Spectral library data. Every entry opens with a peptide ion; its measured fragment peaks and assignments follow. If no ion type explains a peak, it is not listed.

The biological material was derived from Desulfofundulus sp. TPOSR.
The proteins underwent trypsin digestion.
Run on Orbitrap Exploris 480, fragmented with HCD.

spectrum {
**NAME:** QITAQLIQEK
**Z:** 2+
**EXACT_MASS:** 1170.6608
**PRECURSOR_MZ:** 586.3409
101.071=17% <a1>;
129.103=11% <y1-H2O>;
145.098=8% <internal TA-CO>;
147.113=13% <y1>;
173.093=9% <internal TA>;
214.156=73% <a2>;
224.140=18% <b2-H2O>;
242.151=23% <b2>;
258.146=11% <y2-H2O>;
276.156=16% <y2>;
301.152=15% <internal TAQ>;
325.188=9% <b3-H2O>;
326.172=28% <b3-NH3>;
386.203=19% <y3-H2O>;
387.188=20% <y3-NH3>;
397.209=12% <b4-NH3>;
404.215=28% <y3>;
414.237=16% <b4>;
517.300=37% <y4>;
524.285=11% <b5-H2O>;
525.271=12% <b5-NH3>;
577.335=81% <parent-H2O^2>;
630.385=48% <y5>;
637.367=20% <b6-H2O>;
638.359=12% <b6-NH3>;
741.417=26% <y6-NH3>;
750.454=10% <b7-H2O>;
758.445=33% <y6>;
829.481=34% <y7>;
930.529=100% <y8>
}
How sure: very strong, 99%

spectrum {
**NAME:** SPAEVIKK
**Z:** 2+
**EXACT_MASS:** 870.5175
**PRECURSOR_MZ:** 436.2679
129.103=47% <y1-H2O>;
130.087=17% <y1-NH3>;
147.114=29% <y1>;
157.097=48% <a2>;
169.099=9% <internal PA>;
185.093=28% <b2>;
238.121=6% <b3-H2O>;
242.186=8% <internal IK>;
256.131=9% <b3>;
275.210=13% <y2>;
300.157=8% <internal AEV>;
383.746=8% <y7-H2O^2>;
385.174=6% <b4>;
392.752=100% <y7^2>;
397.212=7% <internal PAEV>;
484.243=15% <b5>;
487.363=7% <y4>;
598.395=7% <y5-H2O>;
616.408=27% <y5>;
669.433=6% <y6-H2O>;
687.442=77% <y6>;
784.491=9% <y7>
}
How sure: very strong, 99%

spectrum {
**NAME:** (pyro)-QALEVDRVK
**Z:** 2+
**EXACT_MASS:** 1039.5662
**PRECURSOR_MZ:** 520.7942
102.055=26% <Imm-E>;
129.103=37% <y1-H2O>;
130.087=15% <y1-NH3>;
147.113=30% <y1>;
268.168=14% <a3>;
296.162=34% <b3>;
364.208=27% <y6-H2O^2>;
373.217=27% <y6^2>;
402.284=31% <y3>;
425.204=24% <b4>;
429.757=22% <y7^2>;
517.312=73% <y4>;
616.381=100% <y5>;
727.416=26% <y6-H2O>;
745.422=87% <y6>;
795.405=25% <b7>;
894.467=17% <b8>
}
How sure: very strong, 99%

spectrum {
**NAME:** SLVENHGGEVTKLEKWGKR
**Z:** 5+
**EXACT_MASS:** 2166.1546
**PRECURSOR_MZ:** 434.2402
110.072=6% <Imm-H>;
173.129=100% <a2>;
175.120=7% <y1>;
201.124=24% <b2>;
360.237=11% <y3>;
458.776=10% <y7^2>;
522.818=7% <y8^2>;
542.305=15% <y14^3>;
542.637=18% <y14^3 iso1>;
546.319=18% <y4>;
573.347=14% <y9^2>;
580.315=12% <y15^3>;
622.877=6% <y10^2>;
623.330=21% <y16^3>;
623.667=29% <y16^3 iso1>;
674.412=7% <y5>;
744.423=15% <y13^2>;
803.459=7% <y6>
}
How sure: very strong, 99%